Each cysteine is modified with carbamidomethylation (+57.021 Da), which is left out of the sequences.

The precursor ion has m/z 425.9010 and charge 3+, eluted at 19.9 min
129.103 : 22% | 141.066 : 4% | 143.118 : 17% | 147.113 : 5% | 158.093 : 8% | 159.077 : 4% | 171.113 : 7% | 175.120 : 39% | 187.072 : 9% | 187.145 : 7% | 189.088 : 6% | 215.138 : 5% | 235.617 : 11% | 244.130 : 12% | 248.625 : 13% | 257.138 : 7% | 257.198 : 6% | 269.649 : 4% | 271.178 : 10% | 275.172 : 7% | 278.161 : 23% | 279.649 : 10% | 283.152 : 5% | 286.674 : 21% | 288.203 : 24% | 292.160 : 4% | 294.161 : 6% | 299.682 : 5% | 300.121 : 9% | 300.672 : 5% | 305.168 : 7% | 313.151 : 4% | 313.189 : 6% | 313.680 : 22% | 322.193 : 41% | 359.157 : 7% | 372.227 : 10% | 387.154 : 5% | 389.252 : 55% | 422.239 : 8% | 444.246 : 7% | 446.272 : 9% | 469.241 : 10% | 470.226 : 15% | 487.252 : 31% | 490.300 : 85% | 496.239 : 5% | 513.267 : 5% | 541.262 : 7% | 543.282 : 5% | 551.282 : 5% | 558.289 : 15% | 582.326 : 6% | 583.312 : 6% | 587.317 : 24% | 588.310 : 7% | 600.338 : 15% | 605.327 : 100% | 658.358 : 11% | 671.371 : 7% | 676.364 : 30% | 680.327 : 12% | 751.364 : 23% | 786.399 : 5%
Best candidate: KKDDLADTTLR
Estimated probability: 0.99
PTMs: none; Theoretical neutral mass: 1274.6830 Da; Error: -1.5 ppm; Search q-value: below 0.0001; Source protein: Uncharacterized protein (FUG_LOCUS133137, A0A2H3GUP2); Neutral mass: 1274.681 Da
Interpreted peaks:
mz,ion
129.103,b_2^2+
158.093,y_1-NH3
159.077,int. AD-CO
175.120,y_1
187.072,int. AD
187.145,int. TL-CO
215.138,int. TL
235.617,b_4-NH3^2+
244.130,b_4^2+
257.198,b_2
271.178,y_2-NH3
288.203,y_2
292.160,b_5-NH3^2+
294.161,y_5-H2O^2+
300.672,b_5^2+
359.157,int. KDD
372.227,b_3
389.252,y_3
469.241,b_4-H2O
470.226,b_4-NH3
487.252,b_4
490.300,y_4
582.326,b_5-H2O
583.312,b_5-NH3
587.317,y_5-H2O
600.338,b_5
605.327,y_5
658.358,y_6-H2O
671.371,b_6
676.364,y_6
786.399,b_7
Probable co-eluting peptide: VAEEFGAK [z=2] - y_1 147.113, b_2 171.113, y_3 275.172, y_4 422.239, y_5 551.282, y_6 680.327, y_7 751.364

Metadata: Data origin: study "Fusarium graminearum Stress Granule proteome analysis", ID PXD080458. organism=Fusarium graminearum. Recorded for this sample: extract: stress granule-enriched fraction. Proteins were proteolysed with trypsin. What were the spectra measured on? Q Exactive.